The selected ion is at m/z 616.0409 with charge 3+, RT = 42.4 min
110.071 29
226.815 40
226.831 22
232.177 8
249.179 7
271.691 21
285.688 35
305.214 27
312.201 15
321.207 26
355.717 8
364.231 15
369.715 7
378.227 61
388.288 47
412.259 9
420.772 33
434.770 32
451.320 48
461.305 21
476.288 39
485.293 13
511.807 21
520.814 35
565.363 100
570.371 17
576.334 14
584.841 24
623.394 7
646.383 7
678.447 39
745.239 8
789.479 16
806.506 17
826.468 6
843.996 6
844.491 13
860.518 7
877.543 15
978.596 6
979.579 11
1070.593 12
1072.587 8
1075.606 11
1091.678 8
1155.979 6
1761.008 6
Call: HK(tmtpro)ANLTAQINK(tmtpro)
Match probability: 0.99
Modifications: a TMTpro tag on K2 and a TMTpro tag on K11 | Error: -3.9 ppm | Bond coverage: 9 of 10 | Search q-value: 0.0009 | Neutral mass: 1845.101 Da
Explained peaks:
565.36  y2
378.23  b4++
451.32  y1
476.29  b6-H2O++
678.45  y3
285.69  b2++
520.81  b7++
434.77  b5++
110.07  H immonium
305.21  whole tag
321.21  b3++
584.84  b8++
511.81  b7-H2O++
570.37  b2
806.51  y4
789.48  y4-NH3
312.20  b3-H2O++
877.54  y5
576.33  b8-NH3++
485.29  b6++
1091.68  y7
369.72  b4-NH3++
860.52  y5-NH3
623.39  b3-H2O
978.60  y6

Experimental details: Peptides were generated by digestion with trypsin. Measured on Orbitrap Fusion Lumos.